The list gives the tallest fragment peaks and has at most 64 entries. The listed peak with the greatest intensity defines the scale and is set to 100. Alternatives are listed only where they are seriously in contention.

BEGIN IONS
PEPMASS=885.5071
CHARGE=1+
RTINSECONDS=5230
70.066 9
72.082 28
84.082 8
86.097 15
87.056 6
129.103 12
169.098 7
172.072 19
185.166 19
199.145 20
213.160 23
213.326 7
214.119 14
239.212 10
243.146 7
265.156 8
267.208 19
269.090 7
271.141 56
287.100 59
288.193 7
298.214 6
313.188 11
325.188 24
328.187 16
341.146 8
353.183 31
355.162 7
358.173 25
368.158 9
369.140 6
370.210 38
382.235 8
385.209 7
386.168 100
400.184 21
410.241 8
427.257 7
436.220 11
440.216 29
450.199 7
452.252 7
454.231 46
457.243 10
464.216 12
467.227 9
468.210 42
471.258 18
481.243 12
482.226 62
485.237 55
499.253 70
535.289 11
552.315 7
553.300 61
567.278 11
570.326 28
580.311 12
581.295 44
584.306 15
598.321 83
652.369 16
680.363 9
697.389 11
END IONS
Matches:
  VLDGNVVGI, very strong, 99%
Mods: none; Molecular formula: C39H68N10O13; Matched intensity: 54%; Bonds covered: 6 of 8; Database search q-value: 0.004; Protein match: N-acetylaspartate synthetase (NAT8L, Q8N9F0)
Explained peaks: 288.193 = y3, 213.160 = b2, 328.187 = b3, 385.209 = b4, 499.253 = b5, 598.321 = b6, 697.389 = b7, 481.243 = b5-H2O, 482.226 = b5-NH3, 580.311 = b6-H2O, 581.295 = b6-NH3, 680.363 = b7-NH3, 185.166 = a2, 471.258 = a5, 570.326 = a6, 271.141 = internal GNV, 287.100 = internal DGN, 313.188 = internal NVV, 370.210 = internal GNVV, 386.168 = internal DGNV, 400.184 = internal LDGN, 72.082 = imm(V), 86.097 = imm(L/I), 87.056 = imm(N)

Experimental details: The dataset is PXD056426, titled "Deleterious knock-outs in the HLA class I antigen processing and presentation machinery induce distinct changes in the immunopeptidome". Sample: Homo sapiens. Recorded for this sample: strain: HAP1; material: cultured cells; extract: HLA class I immunopeptides (W6/32 immunoprecipitation). Note that the peptides were measured with no protease digestion. Instrument: Q Exactive HF; fragmentation: HCD.